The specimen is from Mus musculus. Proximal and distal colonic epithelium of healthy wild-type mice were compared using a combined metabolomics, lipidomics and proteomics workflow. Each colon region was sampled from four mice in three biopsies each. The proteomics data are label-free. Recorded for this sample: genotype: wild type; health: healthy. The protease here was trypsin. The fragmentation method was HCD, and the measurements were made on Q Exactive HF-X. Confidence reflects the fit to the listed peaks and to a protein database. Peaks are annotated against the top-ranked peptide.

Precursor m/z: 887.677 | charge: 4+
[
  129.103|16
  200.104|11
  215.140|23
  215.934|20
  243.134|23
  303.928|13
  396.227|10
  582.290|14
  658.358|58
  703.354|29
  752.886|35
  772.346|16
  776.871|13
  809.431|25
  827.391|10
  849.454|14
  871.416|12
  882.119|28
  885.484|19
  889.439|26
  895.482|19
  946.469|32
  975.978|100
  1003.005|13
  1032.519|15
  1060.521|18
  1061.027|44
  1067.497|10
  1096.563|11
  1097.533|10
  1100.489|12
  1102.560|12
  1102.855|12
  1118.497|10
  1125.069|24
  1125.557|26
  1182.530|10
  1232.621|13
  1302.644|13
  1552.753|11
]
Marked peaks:
129.10 y_1-H2O+
215.14 a_2+
243.13 b_2+
703.35 y_12++
752.89 y_13++
772.35 b_15++
809.43 y_14++
827.39 b_8+
889.44 y_15++
895.48 y_7+
946.47 y_16++
1003.01 y_17++
1060.52 y_18++
1100.49 b_11+
Top hit: IESSSSHVSEGQSLDLNC(cam)LVSGQTHPQISWHK
Conf.: 0.90
Calculated monoisotopic mass: 3546.6798 Da
Backbone bonds with an ion: 11 of 31
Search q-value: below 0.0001
Protein match: Basement membrane-specific heparan sulfate proteoglycan core protein (Hspg2, E9PZ16)
Location: 2439-2470
Protein's organism: Mus musculus
Order not fixed by the main ion series: I1-E2, S3-V8, S9-G11, Q12-L14, S21-H25, P26-K32